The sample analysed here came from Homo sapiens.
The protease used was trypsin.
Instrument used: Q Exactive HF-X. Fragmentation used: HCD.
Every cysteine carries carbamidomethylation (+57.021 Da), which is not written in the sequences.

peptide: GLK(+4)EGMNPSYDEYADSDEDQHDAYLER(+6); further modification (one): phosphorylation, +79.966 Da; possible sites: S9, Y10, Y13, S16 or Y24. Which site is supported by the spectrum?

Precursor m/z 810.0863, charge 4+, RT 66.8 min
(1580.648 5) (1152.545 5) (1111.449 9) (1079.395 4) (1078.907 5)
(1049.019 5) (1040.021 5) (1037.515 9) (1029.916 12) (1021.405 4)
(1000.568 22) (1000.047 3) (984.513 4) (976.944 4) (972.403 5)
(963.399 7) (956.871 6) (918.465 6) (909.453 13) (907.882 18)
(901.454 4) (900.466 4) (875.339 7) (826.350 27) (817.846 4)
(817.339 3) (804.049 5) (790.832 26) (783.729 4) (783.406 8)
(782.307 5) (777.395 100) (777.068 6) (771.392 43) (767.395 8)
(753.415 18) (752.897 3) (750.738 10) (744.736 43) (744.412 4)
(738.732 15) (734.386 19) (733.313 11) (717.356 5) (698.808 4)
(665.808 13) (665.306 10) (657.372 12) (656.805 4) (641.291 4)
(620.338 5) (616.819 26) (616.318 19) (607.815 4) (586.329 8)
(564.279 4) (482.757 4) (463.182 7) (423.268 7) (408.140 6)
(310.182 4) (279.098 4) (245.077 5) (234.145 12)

With the modification at S16, the peptide reads GLK(+4)EGMNPSYDEYADS(ph)DEDQHDAYLER(+6). Take y12^2 at 782.307 and y14^2 at 875.339: this evidence fits S16 and not Y13. On the basis of y12^2 at 782.307, y14^2 at 875.339 and y15^2 at 956.871, the site that fits is S16, not Y10. It is S16, and not S9, that fits y14^2 at 875.339, b9 at 918.465 and y15^2 at 956.871.

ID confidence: near certain, 99%
Explained peaks:
- 826.350: y14-98^2
- 790.832: y13-98^2
- 734.386: b7
- 907.882: y15-98^2
- 909.453: y7
- 657.372: y5
- 1029.916: y17-98^2
- 733.313: y12-98^2
- 1037.515: y8
- 1111.449: y18-98^2
- 586.329: y4
- 463.182: int PSYD
- 875.339: y14^2
- 423.268: y3
- 956.871: y15^2
- 408.140: int YDE
- 918.465: b9
- 782.307: y12^2
- 972.403: y16-98^2
- 1152.545: y9
- 1580.648: y13-98
- 620.338: b6
- 717.356: b7-17
- 1078.907: y17^2
- 900.466: b9-18
- 310.182: y2
- 1021.405: y16^2
- 698.808: y11^2
- 641.291: y10^2